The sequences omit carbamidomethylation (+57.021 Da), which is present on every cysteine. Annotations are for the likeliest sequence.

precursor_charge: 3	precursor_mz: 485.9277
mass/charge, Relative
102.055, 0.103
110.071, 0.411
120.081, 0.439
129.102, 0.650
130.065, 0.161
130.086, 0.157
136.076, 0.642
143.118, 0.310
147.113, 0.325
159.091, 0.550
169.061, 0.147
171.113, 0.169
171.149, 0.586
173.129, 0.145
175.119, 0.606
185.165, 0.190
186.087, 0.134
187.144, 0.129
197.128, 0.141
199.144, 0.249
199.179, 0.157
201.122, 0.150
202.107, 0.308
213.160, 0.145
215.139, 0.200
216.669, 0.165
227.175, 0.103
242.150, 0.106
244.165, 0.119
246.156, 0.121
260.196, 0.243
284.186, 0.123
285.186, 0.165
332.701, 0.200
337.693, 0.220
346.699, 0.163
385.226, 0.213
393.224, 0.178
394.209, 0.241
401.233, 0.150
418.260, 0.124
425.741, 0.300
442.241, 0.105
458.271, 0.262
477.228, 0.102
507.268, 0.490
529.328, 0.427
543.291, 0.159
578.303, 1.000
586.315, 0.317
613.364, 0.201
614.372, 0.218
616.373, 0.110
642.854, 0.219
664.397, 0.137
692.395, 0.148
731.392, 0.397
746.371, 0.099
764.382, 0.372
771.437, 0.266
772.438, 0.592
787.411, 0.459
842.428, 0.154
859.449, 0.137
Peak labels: 175.119: y1 +R, 246.156: y2 +A, 393.224: y3 +F, 507.268: y4 +N, 578.303: y5 +A, 764.382: y6 +W, 401.233: b3 +RIM, 201.122: b3++, 529.328: b4 +K, 692.395: b5 +Y, 346.699: b5++, 337.693: b5-H2O++, 664.397: a5, 120.081: F immonium, 136.076: Y immonium, 159.091: W immonium
Candidate: RIMKYWANFAR
Posterior probability: 99%
Formula: C68H102N20O14S
Theoretical neutral mass: 1454.7605 Da
Intensity explained: 35%
Backbone bonds with an ion: 8 of 10
From protein: Pyrethroid hydrolase Ces2e (Ces2e, Q8BK48)
Location: 486-496
Residues the ladder does not order: R1-M3

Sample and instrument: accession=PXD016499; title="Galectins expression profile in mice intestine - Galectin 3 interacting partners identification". The origin of the sample is Mus musculus. Conditions of this sample: strain: C57BL/6; material: jejunum enterocytes. Proteolysis was carried out with trypsin. Fragmentation = HCD.